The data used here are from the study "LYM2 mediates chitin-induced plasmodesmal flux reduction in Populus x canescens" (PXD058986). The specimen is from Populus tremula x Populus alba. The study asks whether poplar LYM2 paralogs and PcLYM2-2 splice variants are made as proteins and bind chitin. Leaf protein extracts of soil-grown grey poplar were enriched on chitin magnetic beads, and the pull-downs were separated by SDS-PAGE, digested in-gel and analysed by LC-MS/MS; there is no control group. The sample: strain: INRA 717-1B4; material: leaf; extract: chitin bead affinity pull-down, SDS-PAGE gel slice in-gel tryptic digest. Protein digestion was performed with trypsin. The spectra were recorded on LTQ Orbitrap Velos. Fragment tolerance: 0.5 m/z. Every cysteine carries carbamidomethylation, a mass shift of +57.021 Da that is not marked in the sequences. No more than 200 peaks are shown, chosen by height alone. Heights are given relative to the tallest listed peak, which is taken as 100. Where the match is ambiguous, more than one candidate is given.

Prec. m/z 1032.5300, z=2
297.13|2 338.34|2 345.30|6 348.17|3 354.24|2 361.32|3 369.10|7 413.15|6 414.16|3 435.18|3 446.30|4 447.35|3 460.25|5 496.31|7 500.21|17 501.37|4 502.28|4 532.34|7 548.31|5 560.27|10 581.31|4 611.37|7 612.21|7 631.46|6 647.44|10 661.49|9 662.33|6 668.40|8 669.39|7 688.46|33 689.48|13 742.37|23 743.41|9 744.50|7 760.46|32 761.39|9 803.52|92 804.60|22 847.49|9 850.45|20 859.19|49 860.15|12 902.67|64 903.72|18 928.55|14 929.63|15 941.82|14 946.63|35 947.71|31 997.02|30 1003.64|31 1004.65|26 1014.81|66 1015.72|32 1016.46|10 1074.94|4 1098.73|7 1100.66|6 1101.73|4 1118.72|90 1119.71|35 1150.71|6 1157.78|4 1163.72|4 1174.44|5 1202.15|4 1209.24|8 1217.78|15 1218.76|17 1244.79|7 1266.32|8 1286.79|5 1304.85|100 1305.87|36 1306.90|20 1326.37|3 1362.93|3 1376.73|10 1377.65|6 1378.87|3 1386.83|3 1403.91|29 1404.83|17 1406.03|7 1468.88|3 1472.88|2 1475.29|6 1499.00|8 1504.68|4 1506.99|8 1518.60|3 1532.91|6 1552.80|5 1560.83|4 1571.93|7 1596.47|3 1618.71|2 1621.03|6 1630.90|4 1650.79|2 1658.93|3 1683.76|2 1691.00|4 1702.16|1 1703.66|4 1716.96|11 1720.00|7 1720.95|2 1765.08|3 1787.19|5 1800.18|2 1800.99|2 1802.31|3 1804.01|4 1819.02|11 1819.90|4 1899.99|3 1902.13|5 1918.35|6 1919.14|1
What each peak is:
y3 +VVK 345.30
y4 +T 446.30
y6 +AN 631.46
y7 +G 688.46
y8 +D 803.52
y9 +V 902.67
y10 +T 1003.64
y11 +D 1118.72
y12 +V 1217.78
y13 +S 1304.85
y14 +V 1403.91
y15 +E 1532.91
y17 +PS 1716.96
y17^2 859.19
y18 +S 1804.01
b3 +FIS 348.17
b5 +PS 532.34
b6 +E 661.49
b7 +V 760.46
b8 +S 847.49
b9 +V 946.63
b13 1376.73
b17 1720.00
b18 +V 1819.02
y11-18 1100.66
y13-18 1286.79
y14-17 1386.83
b7-18 742.37
b9-18 928.55
b9-17 929.63
y5 or y11^2 560.27
y7+i 689.48
b7-18+i 743.41
b7+i 761.39
y8+i 804.60
y9+i 903.72
y11+i 1119.71
y13+i 1305.87
b13+i 1377.65
y14+i 1404.83
b17+i 1720.95
b18+i 1819.90
Peptide call: FISPSEVSVDTVDGANTVVK - very high, 99%
Modifications: none; Theoretical neutral mass: 2063.0423 Da; Precursor neutral mass: 2063.045 Da